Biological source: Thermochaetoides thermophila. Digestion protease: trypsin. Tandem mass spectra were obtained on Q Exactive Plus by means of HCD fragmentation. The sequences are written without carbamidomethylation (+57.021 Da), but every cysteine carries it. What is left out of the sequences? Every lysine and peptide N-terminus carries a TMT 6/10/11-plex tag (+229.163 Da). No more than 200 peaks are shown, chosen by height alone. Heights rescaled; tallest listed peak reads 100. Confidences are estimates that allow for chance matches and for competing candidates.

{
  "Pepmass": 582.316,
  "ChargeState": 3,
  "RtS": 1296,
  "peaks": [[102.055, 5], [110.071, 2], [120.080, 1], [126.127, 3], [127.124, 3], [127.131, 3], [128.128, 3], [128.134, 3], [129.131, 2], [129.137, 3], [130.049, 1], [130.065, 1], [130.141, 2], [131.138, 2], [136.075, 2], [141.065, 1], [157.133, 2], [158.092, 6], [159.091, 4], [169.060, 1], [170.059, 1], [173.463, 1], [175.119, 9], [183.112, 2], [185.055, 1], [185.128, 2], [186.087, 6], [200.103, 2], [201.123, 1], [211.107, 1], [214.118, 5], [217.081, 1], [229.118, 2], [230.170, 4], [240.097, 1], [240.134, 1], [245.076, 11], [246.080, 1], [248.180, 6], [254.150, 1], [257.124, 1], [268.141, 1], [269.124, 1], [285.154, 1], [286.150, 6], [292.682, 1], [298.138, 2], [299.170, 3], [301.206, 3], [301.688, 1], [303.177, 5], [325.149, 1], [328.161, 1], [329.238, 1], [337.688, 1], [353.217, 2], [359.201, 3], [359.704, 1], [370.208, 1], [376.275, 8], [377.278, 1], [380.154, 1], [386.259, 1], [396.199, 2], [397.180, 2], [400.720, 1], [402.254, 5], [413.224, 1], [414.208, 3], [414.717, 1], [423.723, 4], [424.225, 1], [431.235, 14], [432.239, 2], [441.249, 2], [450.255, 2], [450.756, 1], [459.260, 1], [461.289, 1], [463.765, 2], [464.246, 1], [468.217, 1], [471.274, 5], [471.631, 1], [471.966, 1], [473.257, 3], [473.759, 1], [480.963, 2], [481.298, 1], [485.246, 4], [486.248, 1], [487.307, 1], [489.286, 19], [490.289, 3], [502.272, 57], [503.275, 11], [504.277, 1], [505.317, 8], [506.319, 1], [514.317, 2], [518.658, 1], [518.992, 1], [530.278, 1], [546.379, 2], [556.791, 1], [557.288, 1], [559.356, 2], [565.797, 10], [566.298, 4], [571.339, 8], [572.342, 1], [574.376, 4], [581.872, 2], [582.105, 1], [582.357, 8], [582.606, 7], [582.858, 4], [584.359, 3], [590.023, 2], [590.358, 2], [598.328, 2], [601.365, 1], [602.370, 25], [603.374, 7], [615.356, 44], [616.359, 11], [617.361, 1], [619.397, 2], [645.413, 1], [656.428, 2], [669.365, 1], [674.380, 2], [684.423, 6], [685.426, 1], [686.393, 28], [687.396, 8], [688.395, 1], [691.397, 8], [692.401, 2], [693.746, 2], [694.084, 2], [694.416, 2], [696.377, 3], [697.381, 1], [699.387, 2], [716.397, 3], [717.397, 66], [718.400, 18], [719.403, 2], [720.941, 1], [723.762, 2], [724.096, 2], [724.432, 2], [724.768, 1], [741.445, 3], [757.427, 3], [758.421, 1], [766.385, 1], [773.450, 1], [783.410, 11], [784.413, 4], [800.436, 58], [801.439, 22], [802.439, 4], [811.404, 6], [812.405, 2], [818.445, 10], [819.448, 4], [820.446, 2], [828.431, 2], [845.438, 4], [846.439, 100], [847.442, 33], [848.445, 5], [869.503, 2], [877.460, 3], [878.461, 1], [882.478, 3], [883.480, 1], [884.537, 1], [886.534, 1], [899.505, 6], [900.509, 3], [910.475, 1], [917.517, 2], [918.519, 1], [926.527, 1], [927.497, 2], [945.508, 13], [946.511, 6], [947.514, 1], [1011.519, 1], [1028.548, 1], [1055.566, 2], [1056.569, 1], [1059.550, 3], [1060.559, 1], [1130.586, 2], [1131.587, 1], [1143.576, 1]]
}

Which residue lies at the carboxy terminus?
Arginine [R].

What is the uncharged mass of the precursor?
Mass (neutral) 1743.926 Da, computed as (m/z − 1.00728) × 3.

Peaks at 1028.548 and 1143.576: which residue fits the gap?
The gap comes to 115.028. The residue that fits is aspartate (D), residue mass 115.027.

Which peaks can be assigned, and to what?
immonium E = 102.055 | reporter = 126.127 | reporter = 127.124 | reporter = 127.131 | reporter = 128.128 | reporter = 128.134 | reporter = 129.131 | reporter = 129.137 | reporter = 130.141 | reporter = 131.138 | int. AL-CO = 157.133 | y(1)-NH3 = 158.092 | y(1) = 175.119 | int. SL-H2O = 183.112 | int. AL = 185.128 | int. NA = 186.087 | int. AQ = 200.103 | int. SL = 201.123 | int. VN = 214.118 | int. DE-CO = 217.081 | int. LD = 229.118 | intact tag = 230.170 | int. DE = 245.076 | int. DE M+1 = 246.080 | int. QQ = 257.124 | int. VNA = 285.154 | y(2)-NH3 = 286.150 | int. NAL = 299.170 | b(1) = 301.206 | y(2) = 303.177 | int. AQQ = 328.161 | int. NALA = 370.208 | y(7)²⁺ = 400.720 | b(2) = 402.254 | y(3)-H2O = 413.224 | y(3)-NH3 = 414.208 | y(3) = 431.235 | y(3) M+1 = 432.239 | y(8)²⁺ = 450.255 | y(8)²⁺ M+1 = 450.756 | a(3) = 461.289 | b(3)-H2O = 471.274 | y(4)-NH3 = 485.246 | y(4)-NH3 M+1 = 486.248 | b(3) = 489.286 | b(3) M+1 = 490.289 | y(4) = 502.272 | y(4) M+1 = 503.275 | y(4) M+2 = 504.277 | a(4) = 574.376 | b(4)-H2O = 584.359 | y(5)-NH3 = 598.328 | b(4) = 602.370 | b(4) M+1 = 603.374 | y(5) = 615.356 | y(5) M+1 = 616.359 | y(5) M+2 = 617.361 | y(6)-NH3 = 669.365 | y(6) = 686.393 | y(6) M+1 = 687.396 | y(6) M+2 = 688.395 | b(5)-H2O = 699.387 | b(5) = 717.397 | b(5) M+1 = 718.400 | b(5) M+2 = 719.403 | y(7)-NH3 = 783.410 | y(7)-NH3 M+1 = 784.413 | y(7) = 800.436 | y(7) M+1 = 801.439 | y(7) M+2 = 802.439 | a(6) = 818.445 | a(6) M+1 = 819.448 | a(6) M+2 = 820.446 | b(6)-H2O = 828.431 | b(6) = 846.439 | b(6) M+1 = 847.442 | b(6) M+2 = 848.445 | y(8)-NH3 = 882.478 | y(8)-NH3 M+1 = 883.480 | y(8) = 899.505 | y(8) M+1 = 900.509 | a(7) = 917.517 | a(7) M+1 = 918.519 | b(7)-H2O = 927.497 | b(7) = 945.508 | b(7) M+1 = 946.511 | b(7) M+2 = 947.514 | y(9)-NH3 = 1011.519 | y(9) = 1028.548 | b(8) = 1059.550 | b(8) M+1 = 1060.559 | b(9) = 1130.586 | b(9) M+1 = 1131.587 | y(10) = 1143.576

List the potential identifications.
{"ATSLDEVNALAQQR": "very high"}

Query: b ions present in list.
b1, b2, b3, b4, b5, b6, b7, b8 and b9.

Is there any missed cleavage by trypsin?
No, none.